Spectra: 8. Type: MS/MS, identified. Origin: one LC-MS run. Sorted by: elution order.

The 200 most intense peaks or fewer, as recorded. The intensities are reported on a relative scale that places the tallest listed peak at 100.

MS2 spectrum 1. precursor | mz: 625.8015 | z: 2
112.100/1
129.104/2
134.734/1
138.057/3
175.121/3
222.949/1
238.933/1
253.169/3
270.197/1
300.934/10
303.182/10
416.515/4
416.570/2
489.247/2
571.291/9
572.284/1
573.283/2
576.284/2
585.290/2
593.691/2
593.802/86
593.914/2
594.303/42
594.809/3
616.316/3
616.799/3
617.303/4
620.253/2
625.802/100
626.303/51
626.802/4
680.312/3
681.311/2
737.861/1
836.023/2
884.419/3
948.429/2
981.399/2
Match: LRGEDTM[+15.9949]EQR [0.90]
Share of listed intensity explained: 89%
Peak annotations: 175.121 y1 | 303.182 y2 | 680.312 y5 | 981.399 y8 | 270.197 b2 | 571.291 b5 | 948.429 b8 | 616.316 y5-CH4SO | 253.169 b2-NH3 | 884.419 b8-CH4SO | 593.802 precursor-CH4SO++ | 616.799 precursor-H2O++ | 625.802 precursor++ | 594.303 precursor-CH4SO++ M+1 | 594.809 precursor-CH4SO++ M+2 | 617.303 precursor-H2O++ M+1 | 626.303 precursor++ M+1 | 626.802 precursor++ M+2 | 681.311 y5 M+1

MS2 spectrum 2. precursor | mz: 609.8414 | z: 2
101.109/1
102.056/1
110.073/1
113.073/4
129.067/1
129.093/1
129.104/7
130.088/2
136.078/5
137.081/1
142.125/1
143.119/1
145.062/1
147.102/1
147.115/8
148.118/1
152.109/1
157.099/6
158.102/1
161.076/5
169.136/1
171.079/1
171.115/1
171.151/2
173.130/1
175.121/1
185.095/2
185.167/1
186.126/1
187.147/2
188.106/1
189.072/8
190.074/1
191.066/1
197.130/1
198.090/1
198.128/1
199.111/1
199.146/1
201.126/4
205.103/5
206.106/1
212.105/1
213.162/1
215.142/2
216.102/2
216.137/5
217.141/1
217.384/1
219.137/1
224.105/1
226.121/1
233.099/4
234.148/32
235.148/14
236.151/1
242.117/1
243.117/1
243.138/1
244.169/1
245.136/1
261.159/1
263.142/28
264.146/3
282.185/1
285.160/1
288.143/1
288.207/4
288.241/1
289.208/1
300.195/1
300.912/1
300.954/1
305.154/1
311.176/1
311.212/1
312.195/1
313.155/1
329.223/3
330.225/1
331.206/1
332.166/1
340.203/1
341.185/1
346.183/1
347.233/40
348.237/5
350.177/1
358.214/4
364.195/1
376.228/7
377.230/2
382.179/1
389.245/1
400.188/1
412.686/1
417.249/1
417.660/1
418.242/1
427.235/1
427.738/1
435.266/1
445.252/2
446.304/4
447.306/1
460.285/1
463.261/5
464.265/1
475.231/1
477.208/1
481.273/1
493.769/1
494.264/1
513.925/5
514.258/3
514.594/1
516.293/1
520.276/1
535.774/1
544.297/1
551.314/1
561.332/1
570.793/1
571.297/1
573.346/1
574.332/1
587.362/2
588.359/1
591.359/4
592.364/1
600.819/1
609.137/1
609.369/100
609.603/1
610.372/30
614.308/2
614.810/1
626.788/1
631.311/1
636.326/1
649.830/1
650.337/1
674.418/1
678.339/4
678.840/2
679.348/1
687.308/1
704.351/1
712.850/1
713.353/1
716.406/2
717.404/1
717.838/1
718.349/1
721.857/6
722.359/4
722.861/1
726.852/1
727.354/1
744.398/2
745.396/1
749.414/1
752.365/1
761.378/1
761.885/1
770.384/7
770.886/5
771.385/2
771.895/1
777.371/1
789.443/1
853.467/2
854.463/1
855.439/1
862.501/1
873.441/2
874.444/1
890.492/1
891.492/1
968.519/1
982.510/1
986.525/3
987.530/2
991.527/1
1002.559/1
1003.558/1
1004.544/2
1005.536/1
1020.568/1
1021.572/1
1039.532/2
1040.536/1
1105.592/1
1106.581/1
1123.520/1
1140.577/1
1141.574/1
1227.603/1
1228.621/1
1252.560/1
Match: LTNTDITALEK [0.90]
Share of listed intensity explained: 8%
Peak annotations: 147.115 y1 | 389.245 y3 | 460.285 y4 | 561.332 y5 | 674.418 y6 | 789.443 y7 | 890.492 y8 | 1004.544 y9 | 1105.592 y10 | 215.142 b2 | 129.104 y1-H2O | 130.088 y1-NH3 | 986.525 y9-H2O | 493.769 y9-H2O++ | 494.264 y9-NH3++ | 197.130 b2-H2O | 311.176 b3-H2O | 187.147 a2 | 101.109 imm(K) | 102.056 imm(E) | 148.118 y1 M+1 | 891.492 y8 M+1 | 987.530 y9-H2O M+1
Further peaks fit a co-eluting peptide: GMVPSGASTGEHEAVELR (3+), giving 175.121 y1 | 189.072 b2 | 288.143 b3 | 288.207 y2 | 417.249 y3 | 587.362 y5 | 716.406 y6 | 853.467 y7 | 982.510 y8 | 1039.532 y9 | 1140.577 y10

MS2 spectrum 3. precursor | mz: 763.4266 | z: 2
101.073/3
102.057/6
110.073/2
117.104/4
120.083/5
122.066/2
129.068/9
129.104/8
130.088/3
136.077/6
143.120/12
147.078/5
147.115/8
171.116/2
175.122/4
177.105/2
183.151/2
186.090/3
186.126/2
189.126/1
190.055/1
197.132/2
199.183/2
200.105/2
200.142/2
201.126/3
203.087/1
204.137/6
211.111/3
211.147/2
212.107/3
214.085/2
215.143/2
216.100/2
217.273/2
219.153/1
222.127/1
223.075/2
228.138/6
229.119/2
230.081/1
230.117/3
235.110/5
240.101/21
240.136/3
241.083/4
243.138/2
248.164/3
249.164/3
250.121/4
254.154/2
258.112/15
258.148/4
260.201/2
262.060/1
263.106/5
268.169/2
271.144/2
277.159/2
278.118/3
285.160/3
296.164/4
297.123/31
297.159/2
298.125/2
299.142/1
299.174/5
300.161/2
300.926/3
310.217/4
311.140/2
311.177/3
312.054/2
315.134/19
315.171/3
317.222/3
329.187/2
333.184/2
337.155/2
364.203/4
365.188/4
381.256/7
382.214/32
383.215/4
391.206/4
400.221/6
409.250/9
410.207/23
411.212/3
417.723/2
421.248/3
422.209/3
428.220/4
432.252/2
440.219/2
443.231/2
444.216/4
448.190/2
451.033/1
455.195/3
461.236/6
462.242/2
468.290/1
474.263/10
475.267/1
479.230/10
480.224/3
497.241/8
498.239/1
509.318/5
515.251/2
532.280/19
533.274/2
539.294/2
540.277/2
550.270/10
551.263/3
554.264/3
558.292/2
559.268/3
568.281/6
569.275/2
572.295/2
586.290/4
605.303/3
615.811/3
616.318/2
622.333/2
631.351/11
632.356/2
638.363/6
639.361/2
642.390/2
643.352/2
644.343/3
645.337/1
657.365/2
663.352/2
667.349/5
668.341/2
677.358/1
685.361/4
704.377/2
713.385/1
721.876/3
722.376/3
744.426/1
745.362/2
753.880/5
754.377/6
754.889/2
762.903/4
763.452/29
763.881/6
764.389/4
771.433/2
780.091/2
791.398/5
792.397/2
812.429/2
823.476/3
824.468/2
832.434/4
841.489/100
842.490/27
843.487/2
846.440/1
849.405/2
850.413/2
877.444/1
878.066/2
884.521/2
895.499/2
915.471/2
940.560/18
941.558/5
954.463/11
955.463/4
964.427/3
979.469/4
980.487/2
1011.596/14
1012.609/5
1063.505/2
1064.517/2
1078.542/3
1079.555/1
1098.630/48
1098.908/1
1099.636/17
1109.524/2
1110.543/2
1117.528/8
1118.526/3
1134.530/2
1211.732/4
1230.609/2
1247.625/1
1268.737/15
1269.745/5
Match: EQGISAVPIVAQEGK [0.99]
Share of listed intensity explained: 55%
Peak annotations: 147.115 y1 | 204.137 y2 | 333.184 y3 | 532.280 y5 | 631.351 y6 | 841.489 y8 | 421.248 y8++ | 940.560 y9 | 1011.596 y10 | 1098.630 y11 | 1268.737 y13 | 258.112 b2 | 315.134 b3 | 428.220 b4 | 515.251 b5 | 586.290 b6 | 685.361 b7 | 895.499 b9 | 129.104 y1-H2O | 130.088 y1-NH3 | 186.126 y2-H2O | 315.171 y3-H2O | 443.231 y4-H2O | 444.216 y4-NH3 | 823.476 y8-H2O | 824.468 y8-NH3 | 240.101 b2-H2O | 241.083 b2-NH3 | 297.123 b3-H2O | 410.207 b4-H2O | 497.241 b5-H2O | 568.281 b6-H2O | 667.349 b7-H2O | 102.057 a1 | 230.117 a2 | 558.292 a6 | 657.365 a7 | 143.120 int GI-CO | 171.116 int GI | 183.151 int PI-CO | 186.090 int QG | 197.132 int VP | 200.105 int AQ | 201.126 int IS | 211.147 int PI | 240.136 int GIS-H2O | 258.148 int GIS | 268.169 int AVP | 299.174 int QGI | 310.217 int VPI | 329.187 int GISA | 381.256 int AVPI | 509.318 int PIVAQ | 638.363 int PIVAQE | 101.073 imm(Q) | 298.125 b3-H2O M+1 | 411.212 b4-H2O M+1 | 632.356 y6 M+1 | 639.361 int PIVAQE M+1 | 842.490 y8 M+1 | 843.487 y8 M+2 | 941.558 y9 M+1 | 1099.636 y11 M+1 | 1269.745 y13 M+1

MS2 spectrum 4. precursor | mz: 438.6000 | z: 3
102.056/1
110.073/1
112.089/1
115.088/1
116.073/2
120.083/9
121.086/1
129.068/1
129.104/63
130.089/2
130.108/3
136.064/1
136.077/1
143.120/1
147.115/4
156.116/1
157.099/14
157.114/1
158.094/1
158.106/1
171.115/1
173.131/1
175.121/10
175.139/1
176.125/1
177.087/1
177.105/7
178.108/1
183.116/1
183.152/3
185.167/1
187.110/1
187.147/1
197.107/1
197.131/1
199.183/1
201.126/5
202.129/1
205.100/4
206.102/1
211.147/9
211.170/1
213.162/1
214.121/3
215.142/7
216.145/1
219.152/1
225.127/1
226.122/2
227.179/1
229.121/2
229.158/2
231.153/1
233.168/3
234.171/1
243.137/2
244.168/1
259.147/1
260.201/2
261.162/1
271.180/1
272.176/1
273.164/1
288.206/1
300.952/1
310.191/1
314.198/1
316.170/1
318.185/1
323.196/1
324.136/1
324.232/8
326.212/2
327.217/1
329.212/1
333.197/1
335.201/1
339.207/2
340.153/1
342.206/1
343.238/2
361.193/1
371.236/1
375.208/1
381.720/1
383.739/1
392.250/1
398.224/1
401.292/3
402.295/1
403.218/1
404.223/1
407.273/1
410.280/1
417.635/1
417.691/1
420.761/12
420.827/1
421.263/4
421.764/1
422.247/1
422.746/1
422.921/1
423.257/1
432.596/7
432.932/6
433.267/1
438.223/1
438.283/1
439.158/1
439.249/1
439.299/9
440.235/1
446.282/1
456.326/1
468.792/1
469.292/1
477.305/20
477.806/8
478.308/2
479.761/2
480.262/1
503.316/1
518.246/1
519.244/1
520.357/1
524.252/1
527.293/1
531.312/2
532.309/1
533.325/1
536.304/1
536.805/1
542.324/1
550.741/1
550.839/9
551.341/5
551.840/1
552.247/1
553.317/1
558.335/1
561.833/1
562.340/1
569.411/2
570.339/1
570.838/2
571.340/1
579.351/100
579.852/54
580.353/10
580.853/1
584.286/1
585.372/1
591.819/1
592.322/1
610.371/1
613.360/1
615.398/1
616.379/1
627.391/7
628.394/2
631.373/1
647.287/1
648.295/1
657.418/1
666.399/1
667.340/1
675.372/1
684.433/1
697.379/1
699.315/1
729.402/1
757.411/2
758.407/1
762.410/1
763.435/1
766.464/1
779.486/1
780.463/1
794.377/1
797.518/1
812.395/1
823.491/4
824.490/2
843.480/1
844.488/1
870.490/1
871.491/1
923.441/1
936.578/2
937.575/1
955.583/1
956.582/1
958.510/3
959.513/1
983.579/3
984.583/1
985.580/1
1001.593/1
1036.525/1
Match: GVGFLGRPELLR [0.99]
Share of listed intensity explained: 75%
Peak annotations: 175.121 y1 | 288.206 y2 | 401.292 y3 | 627.391 y5 | 314.198 y5++ | 392.250 y6++ | 420.761 y7++ | 477.305 y8++ | 550.839 y9++ | 579.351 y10++ | 157.099 b2 | 214.121 b3 | 361.193 b4 | 570.339 b11++ | 158.094 y1-NH3 | 271.180 y2-NH3 | 766.464 y6-NH3 | 383.739 y6-NH3++ | 823.491 y7-NH3 | 936.578 y8-NH3 | 468.792 y8-NH3++ | 542.324 y9-NH3++ | 570.838 y10-NH3++ | 335.201 b7-H2O++ | 129.104 a2 | 333.197 a4 | 432.596 precursor-H2O+++ | 143.120 int LG-CO | 171.115 int LG | 177.105 int GF-CO | 199.183 int LL-CO | 205.100 int GF | 215.142 int EL-CO | 225.127 int EL-H2O | 227.179 int LL | 233.168 int FL-CO | 243.137 int EL | 261.162 int FL | 318.185 int GFL | 327.217 int LGR | 375.208 int GFLG | 102.056 imm(E) | 112.089 imm(R-NH3) | 120.083 imm(F) | 121.086 imm(F) M+1 | 130.108 a2 M+1 | 176.125 y1 M+1 | 178.108 int GF-CO M+1 | 206.102 int GF M+1 | 216.145 int EL-CO M+1 | 234.171 int FL-CO M+1 | 402.295 y3 M+1 | 421.263 y7++ M+1 | 421.764 y7++ M+2 | 432.932 precursor-H2O+++ M+1 | 433.267 precursor-H2O+++ M+2 | 469.292 y8-NH3++ M+1 | 477.806 y8++ M+1 | 478.308 y8++ M+2 | 551.341 y9++ M+1 | 551.840 y9++ M+2 | 571.340 y10-NH3++ M+1 | 579.852 y10++ M+1 | 580.353 y10++ M+2 | 580.853 y10++ M+3 | 628.394 y5 M+1 | 824.490 y7-NH3 M+1 | 937.575 y8-NH3 M+1

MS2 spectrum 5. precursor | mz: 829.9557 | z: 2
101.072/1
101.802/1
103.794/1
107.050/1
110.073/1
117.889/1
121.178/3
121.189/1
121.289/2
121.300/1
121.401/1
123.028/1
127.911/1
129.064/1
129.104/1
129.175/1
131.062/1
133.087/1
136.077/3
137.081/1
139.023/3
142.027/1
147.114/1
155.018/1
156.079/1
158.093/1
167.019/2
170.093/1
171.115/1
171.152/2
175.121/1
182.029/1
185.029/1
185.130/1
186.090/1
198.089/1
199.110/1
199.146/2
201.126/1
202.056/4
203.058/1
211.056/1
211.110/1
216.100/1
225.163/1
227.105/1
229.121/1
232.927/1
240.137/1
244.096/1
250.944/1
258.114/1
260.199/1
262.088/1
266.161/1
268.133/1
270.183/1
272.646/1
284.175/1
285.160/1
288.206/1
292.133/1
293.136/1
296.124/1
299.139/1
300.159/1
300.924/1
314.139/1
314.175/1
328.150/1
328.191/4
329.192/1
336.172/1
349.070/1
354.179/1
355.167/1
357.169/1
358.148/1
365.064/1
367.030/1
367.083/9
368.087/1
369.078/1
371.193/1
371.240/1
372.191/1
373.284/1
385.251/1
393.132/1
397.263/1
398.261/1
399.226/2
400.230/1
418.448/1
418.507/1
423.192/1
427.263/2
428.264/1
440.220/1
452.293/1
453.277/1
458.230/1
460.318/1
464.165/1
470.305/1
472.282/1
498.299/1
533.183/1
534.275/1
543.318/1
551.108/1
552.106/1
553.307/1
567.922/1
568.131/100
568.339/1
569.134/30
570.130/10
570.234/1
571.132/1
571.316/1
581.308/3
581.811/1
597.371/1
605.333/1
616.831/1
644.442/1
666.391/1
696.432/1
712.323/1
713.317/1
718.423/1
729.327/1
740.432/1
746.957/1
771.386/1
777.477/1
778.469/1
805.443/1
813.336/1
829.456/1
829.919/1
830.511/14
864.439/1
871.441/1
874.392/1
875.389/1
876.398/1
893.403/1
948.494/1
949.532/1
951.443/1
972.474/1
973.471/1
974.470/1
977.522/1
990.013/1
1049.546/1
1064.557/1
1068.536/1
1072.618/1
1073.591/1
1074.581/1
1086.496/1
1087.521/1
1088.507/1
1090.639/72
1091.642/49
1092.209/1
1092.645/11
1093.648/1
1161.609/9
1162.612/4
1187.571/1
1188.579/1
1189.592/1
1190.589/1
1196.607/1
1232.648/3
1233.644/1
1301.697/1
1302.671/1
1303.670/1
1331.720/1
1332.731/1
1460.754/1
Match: VVEVAPC[+57.0215]VSISTELR [0.90]
Share of listed intensity explained: 9%
Peak annotations: 175.121 y1 | 288.206 y2 | 605.333 y5 | 718.423 y6 | 1064.557 y9 | 1161.609 y10 | 581.308 y10++ | 1232.648 y11 | 616.831 y11++ | 1331.720 y12 | 1460.754 y13 | 199.146 b2 | 328.191 b3 | 427.263 b4 | 498.299 b5 | 158.093 y1-NH3 | 171.152 a2 | 470.305 a5 | 329.192 b3 M+1 | 428.264 b4 M+1 | 581.811 y10++ M+1 | 1162.612 y10 M+1 | 1233.644 y11 M+1 | 1332.731 y12 M+1
Further peaks fit a co-eluting peptide: QGVSPEMYYQLTNTTEEDLHK (3+), giving 147.114 y1 | 186.090 b2 | 284.175 y2 | 285.160 b3 | 372.191 b4 | 397.263 y3 | 972.474 y8 | 1187.571 y10

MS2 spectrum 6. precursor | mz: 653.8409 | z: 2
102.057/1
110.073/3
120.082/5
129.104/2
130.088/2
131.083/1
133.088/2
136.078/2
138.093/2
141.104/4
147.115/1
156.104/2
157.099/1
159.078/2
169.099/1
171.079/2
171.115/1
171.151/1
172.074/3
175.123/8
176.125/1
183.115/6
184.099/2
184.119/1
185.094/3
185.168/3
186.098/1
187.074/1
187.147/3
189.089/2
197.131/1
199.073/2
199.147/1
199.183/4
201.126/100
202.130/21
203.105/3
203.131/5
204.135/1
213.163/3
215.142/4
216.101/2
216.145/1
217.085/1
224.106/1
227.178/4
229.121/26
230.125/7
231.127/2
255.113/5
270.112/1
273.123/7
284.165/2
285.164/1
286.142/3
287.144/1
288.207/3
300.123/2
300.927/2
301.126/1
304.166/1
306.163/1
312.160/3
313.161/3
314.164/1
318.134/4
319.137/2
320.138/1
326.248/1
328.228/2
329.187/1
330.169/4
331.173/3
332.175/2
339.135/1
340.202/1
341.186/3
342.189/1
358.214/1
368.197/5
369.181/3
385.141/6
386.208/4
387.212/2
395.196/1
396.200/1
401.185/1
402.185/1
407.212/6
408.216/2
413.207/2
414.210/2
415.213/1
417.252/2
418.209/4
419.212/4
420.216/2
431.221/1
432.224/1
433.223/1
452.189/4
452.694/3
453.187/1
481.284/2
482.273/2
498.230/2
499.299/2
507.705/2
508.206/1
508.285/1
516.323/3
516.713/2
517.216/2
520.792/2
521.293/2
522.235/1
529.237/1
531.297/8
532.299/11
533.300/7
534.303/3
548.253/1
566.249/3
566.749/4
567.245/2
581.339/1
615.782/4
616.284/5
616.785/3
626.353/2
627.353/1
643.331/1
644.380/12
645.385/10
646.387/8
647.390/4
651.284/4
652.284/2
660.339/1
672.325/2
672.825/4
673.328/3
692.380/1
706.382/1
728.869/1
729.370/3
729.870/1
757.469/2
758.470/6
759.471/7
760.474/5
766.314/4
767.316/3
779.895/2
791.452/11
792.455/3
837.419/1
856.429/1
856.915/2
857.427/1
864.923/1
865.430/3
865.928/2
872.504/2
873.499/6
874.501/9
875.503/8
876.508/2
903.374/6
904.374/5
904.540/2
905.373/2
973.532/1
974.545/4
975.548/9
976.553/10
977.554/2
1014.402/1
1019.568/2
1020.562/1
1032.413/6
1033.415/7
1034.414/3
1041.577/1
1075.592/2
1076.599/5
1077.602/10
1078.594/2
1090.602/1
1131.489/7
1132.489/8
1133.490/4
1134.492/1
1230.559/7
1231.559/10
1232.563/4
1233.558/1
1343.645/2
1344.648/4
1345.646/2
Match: ESADLFQVEIR [0.90]
Share of listed intensity explained: 13%
Peak annotations: 175.123 y1 | 288.207 y2 | 417.252 y3 | 516.323 y4 | 644.380 y5 | 791.452 y6 | 904.540 y7 | 1019.568 y8 | 1090.602 y9 | 217.085 b2 | 499.299 y4-NH3 | 199.073 b2-H2O | 270.112 b3-H2O | 385.141 b4-H2O | 498.230 b5-H2O | 102.057 a1 | 189.089 a2 | 120.082 imm(F) | 176.125 y1 M+1 | 645.385 y5 M+1 | 646.387 y5 M+2 | 647.390 y5 M+3 | 792.455 y6 M+1 | 1020.562 y8 M+1
Further peaks fit a co-eluting peptide: DLGNTLIVVEHDEDTMR (3+), giving 229.121 b2 | 286.142 b3 | 306.163 y2 | 407.212 y3 | 651.284 y5 | 766.314 y6 | 903.374 y7 | 1032.413 y8 | 1131.489 y9 | 1230.559 y10 | 1343.645 y11

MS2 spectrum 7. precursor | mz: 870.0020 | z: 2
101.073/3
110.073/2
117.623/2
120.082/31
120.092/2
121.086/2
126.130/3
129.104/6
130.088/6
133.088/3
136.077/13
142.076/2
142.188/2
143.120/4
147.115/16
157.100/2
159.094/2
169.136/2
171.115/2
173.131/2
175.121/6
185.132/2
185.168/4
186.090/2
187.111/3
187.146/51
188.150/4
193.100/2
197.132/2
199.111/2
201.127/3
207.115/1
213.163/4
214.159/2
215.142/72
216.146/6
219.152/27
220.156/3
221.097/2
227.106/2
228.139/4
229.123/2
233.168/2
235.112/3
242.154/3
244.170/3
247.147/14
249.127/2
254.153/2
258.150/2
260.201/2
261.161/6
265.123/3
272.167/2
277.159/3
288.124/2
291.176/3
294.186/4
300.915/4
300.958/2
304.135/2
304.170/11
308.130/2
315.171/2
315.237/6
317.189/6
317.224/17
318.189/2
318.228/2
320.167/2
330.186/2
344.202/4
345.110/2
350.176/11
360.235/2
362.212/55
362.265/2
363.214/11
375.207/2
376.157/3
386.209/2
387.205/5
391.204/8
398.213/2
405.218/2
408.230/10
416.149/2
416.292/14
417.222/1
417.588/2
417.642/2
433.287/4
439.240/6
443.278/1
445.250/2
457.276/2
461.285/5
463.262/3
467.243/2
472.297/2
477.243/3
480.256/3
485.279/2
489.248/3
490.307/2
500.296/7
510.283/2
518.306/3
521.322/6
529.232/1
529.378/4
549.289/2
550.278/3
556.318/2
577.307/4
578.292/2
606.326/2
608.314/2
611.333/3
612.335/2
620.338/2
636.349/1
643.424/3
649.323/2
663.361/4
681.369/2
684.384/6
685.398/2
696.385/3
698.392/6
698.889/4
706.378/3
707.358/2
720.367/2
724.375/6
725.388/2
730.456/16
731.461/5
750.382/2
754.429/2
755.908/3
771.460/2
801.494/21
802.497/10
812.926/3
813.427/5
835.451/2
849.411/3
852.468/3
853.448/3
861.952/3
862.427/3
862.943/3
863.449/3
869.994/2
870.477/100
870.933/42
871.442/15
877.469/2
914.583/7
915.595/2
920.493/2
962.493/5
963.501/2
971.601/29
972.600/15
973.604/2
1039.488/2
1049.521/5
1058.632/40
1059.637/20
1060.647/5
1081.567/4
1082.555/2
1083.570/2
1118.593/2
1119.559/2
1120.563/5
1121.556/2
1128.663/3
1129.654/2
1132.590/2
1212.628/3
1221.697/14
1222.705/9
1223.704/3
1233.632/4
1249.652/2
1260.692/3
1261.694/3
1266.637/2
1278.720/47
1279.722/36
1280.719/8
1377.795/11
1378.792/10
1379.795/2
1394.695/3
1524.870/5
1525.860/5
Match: TIFVGYSGLASNIVGIK [0.99]
Share of listed intensity explained: 61%
Peak annotations: 147.115 y1 | 260.201 y2 | 317.224 y3 | 416.292 y4 | 529.378 y5 | 643.424 y6 | 730.456 y7 | 801.494 y8 | 914.583 y9 | 971.601 y10 | 1058.632 y11 | 1221.697 y12 | 1278.720 y13 | 1377.795 y14 | 1524.870 y15 | 215.142 b2 | 362.212 b3 | 461.285 b4 | 518.306 b5 | 681.369 b6 | 129.104 y1-H2O | 130.088 y1-NH3 | 1261.694 y13-NH3 | 754.429 y15-NH3++ | 197.132 b2-H2O | 344.202 b3-H2O | 500.296 b5-H2O | 663.361 b6-H2O | 750.382 b7-H2O | 920.493 b9-H2O | 187.146 a2 | 433.287 a4 | 490.307 a5 | 143.120 int GL-CO | 157.100 int VG | 171.115 int GL | 185.132 int LA | 185.168 int IV-CO | 193.100 int GY-CO | 213.163 int IV | 219.152 int FV-CO | 221.097 int GY | 228.139 int NI | 233.168 int IF-CO | 242.154 int GLA | 247.147 int FV | 258.150 int SGL | 261.161 int IF | 304.170 int FVG | 308.130 int GYS | 315.171 int SNI | 320.167 int VGY | 360.235 int IFV | 386.209 int LASN | 120.082 imm(F) | 136.077 imm(Y) | 121.086 imm(F) M+1 | 188.150 a2 M+1 | 216.146 b2 M+1 | 220.156 int FV-CO M+1 | 318.228 y3 M+1 | 363.214 b3 M+1 | 731.461 y7 M+1 | 802.497 y8 M+1 | 915.595 y9 M+1 | 972.600 y10 M+1 | 973.604 y10 M+2 | 1059.637 y11 M+1 | 1060.647 y11 M+2 | 1222.705 y12 M+1 | 1223.704 y12 M+2 | 1279.722 y13 M+1 | 1280.719 y13 M+2 | 1378.792 y14 M+1 | 1379.795 y14 M+2 | 1525.860 y15 M+1
Further peaks fit a co-eluting peptide: EYTILASLEAATSDQK (2+), giving 620.338 b5 | 649.323 y6 | 849.411 y8 | 962.493 y9 | 1049.521 y10 | 1120.563 y11

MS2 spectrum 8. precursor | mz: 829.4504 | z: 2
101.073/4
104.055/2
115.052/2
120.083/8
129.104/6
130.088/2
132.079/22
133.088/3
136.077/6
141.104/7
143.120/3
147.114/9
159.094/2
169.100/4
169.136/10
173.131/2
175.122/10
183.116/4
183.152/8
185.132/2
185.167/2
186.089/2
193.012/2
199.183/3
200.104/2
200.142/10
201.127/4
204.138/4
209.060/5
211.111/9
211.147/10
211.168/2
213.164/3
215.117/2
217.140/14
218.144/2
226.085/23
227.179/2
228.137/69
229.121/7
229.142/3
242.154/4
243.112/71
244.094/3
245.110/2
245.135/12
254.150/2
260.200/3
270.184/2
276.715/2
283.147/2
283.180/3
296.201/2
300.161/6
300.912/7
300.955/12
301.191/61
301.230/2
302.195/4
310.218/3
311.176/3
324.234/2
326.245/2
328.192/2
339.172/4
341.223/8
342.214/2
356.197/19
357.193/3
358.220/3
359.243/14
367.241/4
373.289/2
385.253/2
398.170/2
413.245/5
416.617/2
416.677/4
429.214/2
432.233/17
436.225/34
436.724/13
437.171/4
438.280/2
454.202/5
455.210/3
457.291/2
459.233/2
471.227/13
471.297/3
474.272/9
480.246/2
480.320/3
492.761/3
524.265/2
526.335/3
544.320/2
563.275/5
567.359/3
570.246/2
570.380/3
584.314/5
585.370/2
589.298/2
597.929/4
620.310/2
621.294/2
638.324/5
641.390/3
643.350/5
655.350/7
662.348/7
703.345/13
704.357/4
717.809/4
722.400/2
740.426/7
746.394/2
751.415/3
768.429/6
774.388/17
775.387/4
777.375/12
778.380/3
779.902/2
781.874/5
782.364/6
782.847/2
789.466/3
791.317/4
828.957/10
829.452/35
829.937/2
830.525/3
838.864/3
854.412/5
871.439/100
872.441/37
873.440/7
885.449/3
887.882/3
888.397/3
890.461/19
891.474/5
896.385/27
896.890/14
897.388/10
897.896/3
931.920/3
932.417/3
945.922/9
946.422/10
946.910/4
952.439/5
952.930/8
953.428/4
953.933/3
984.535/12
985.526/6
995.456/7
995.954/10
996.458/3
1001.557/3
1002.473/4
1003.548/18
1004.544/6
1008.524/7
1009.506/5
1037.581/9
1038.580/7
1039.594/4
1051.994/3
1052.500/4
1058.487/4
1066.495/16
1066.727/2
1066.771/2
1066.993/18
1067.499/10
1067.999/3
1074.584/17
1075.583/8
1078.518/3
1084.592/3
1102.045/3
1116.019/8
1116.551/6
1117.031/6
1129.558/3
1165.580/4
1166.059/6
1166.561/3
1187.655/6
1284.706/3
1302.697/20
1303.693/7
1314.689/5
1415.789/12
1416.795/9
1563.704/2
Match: NQIDLAILDVMMPGK [0.99]
Share of listed intensity explained: 32%
Peak annotations: 147.114 y1 | 204.138 y2 | 301.191 y3 | 432.233 y4 | 563.275 y5 | 662.348 y6 | 777.375 y7 | 890.461 y8 | 1003.548 y9 | 1074.584 y10 | 1302.697 y12 | 1415.789 y13 | 243.112 b2 | 356.197 b3 | 471.227 b4 | 584.314 b5 | 655.350 b6 | 768.429 b7 | 129.104 y1-H2O | 130.088 y1-NH3 | 283.180 y3-H2O | 985.526 y9-H2O | 226.085 b2-NH3 | 339.172 b3-NH3 | 454.202 b4-NH3 | 638.324 b6-NH3 | 751.415 b7-NH3 | 215.117 a2 | 829.452 precursor++ | 300.161 int DLA | 328.192 int LDV | 413.245 int IDLA | 459.233 int LDVM | 101.073 imm(Q) | 104.055 imm(M) | 302.195 y3 M+1 | 778.380 y7 M+1 | 1004.544 y9 M+1 | 1075.583 y10 M+1 | 1303.693 y12 M+1 | 1416.795 y13 M+1

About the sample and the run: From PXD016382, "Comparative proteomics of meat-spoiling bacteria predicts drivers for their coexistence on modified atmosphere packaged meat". Sample details: material: bacterial cells; medium: meat simulation medium; time: exponential growth phase. The protein sample was treated with trypsin for digestion. These are HCD spectra acquired on Q Exactive HF-X.